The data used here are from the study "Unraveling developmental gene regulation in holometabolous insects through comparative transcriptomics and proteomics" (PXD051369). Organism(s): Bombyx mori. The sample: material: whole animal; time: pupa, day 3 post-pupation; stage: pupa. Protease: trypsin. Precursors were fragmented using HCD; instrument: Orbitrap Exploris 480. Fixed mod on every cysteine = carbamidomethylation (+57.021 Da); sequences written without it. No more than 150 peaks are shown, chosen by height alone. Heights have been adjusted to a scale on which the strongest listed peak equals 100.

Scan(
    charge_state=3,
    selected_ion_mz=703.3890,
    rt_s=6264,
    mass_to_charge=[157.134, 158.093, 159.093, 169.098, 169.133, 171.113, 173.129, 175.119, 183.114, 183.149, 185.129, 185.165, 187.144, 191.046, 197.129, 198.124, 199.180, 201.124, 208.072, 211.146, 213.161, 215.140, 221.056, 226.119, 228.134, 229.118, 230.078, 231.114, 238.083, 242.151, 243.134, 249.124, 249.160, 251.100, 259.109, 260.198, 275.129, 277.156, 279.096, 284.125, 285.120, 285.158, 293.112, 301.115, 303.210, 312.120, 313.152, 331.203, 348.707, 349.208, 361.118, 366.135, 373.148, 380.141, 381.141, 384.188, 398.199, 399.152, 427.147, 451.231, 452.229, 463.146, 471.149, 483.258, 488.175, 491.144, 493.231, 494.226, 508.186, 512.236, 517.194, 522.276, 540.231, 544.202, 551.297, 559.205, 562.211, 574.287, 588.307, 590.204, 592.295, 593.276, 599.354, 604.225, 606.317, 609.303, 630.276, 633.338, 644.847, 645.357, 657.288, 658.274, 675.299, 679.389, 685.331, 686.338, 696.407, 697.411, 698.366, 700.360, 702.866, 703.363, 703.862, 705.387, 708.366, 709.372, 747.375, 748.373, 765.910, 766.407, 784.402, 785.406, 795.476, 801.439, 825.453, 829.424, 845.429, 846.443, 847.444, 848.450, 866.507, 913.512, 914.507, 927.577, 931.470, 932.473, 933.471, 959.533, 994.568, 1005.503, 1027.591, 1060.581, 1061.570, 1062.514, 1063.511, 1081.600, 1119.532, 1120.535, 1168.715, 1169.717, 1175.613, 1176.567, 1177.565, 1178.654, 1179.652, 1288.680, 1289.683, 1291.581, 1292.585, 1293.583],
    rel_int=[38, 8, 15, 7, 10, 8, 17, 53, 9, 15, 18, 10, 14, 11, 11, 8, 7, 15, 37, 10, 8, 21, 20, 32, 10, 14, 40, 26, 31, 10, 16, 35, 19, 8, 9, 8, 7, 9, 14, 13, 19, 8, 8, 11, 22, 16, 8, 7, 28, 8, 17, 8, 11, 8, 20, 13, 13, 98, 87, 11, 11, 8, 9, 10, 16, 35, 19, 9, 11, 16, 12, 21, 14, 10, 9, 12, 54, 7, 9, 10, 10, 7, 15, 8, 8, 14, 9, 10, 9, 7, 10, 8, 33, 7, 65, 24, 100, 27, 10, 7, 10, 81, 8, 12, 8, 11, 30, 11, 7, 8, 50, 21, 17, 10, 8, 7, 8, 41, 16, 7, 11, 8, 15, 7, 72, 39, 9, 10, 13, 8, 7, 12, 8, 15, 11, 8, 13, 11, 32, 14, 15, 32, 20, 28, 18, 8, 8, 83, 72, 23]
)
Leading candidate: LSYELVPQPSGAAVPPVLDR (prob. 99%)
Elemental formula: C96H154N24O29
Monoisotopic mass: 2107.1314 Da
Precursor mass error: +6.5 ppm
Matched intensity: 15%
Cleavages seen: 12 of 19
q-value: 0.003
Order not fixed by the main ion series: L1-S2, Y3-E4, P7-Q8, G11-A12, P16-D19
Peak identities: y1-17 = 158.093, a2 = 173.129, y1 = 175.119, b2-18 = 183.114, b2 = 201.124, y6^2 = 348.707, y6^2 iso1 = 349.208, b4 = 493.231, b5-18 = 588.307, y5 = 599.354, b5 = 606.317, y6 = 696.407, y6 iso1 = 697.411, b6 = 705.387, y7 = 795.476, y8 = 866.507, y10 = 994.568, y11 = 1081.600, y12 = 1178.654, y12 iso1 = 1179.652